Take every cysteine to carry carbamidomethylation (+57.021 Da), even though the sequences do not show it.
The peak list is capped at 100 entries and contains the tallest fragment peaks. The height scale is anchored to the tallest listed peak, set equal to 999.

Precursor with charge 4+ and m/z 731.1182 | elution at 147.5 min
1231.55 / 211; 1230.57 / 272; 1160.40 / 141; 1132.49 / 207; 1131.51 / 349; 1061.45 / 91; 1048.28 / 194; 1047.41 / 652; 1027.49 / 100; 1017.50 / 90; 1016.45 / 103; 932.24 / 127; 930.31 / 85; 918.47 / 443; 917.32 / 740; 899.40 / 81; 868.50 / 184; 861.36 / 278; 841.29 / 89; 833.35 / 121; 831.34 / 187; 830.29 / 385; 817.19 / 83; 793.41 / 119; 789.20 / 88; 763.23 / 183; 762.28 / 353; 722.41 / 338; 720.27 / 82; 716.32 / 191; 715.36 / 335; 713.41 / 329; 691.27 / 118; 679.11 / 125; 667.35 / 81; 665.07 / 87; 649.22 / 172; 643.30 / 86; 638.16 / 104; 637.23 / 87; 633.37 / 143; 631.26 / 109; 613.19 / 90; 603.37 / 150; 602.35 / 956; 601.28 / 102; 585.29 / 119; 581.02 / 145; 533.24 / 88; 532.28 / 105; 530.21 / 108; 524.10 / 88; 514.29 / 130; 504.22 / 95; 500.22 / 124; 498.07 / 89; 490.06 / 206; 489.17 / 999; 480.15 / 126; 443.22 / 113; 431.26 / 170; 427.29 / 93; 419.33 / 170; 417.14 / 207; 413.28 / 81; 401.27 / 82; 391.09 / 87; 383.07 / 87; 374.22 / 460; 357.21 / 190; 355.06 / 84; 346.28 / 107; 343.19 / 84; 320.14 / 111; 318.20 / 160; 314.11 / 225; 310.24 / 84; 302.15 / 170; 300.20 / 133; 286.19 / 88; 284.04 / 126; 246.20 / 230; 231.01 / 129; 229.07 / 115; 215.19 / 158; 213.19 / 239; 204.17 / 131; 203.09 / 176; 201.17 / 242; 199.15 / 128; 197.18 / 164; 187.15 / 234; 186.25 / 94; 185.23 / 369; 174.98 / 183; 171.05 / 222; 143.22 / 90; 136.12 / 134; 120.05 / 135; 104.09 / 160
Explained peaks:
174.98 y1 +R
246.20 y2 +A
374.22 y3 +Q
489.17 y4 +D
602.35 y5 +L
715.36 y6 +L
830.29 y7 +D
917.32 y8 +S
1016.45 y9 +V
1131.51 y10 +D
1230.57 y11 +V
213.19 b2 +VL
443.22 b4 +DD
691.27 b6 +TM[+15.9949]
762.28 b7 +A
861.36 b8 +V
1047.41 b10 +AD
229.07 y2-NH3
585.29 y5-NH3
899.40 y8-H2O
722.41 b14-H2O^2
185.23 a2
833.35 a8
104.09 immonium M
490.06 y4+i
603.37 y5+i
716.32 y6+i
763.23 b7+i
831.34 y7+i
918.47 y8+i
1048.28 b10+i
1132.49 y10+i
1231.55 y11+i
Possible sequences: {"VLDDTM[+15.9949]AVADILTSMVVDVSDLLDQAR": 0.99}
Chemical formula: C123H209N31O46S2 | Monoisotopic mass: 2920.4409 Da | Backbone bonds with an ion: 17 of 26 | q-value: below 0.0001 | Observed mass: 2920.444 Da | Stretches of unproven order: V1-L2, T5-M6, A9-D10, I11-V16

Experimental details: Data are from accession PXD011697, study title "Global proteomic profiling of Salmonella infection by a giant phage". The sample was prepared from Salmonella phage SPN3US. Sample conditions: material: cells; medium: M9CA medium with glucose. Cleavage enzyme: trypsin. The measurements were made on Orbitrap Fusion Lumos. Fragments were measured at unit resolution, so match them within 0.5 m/z.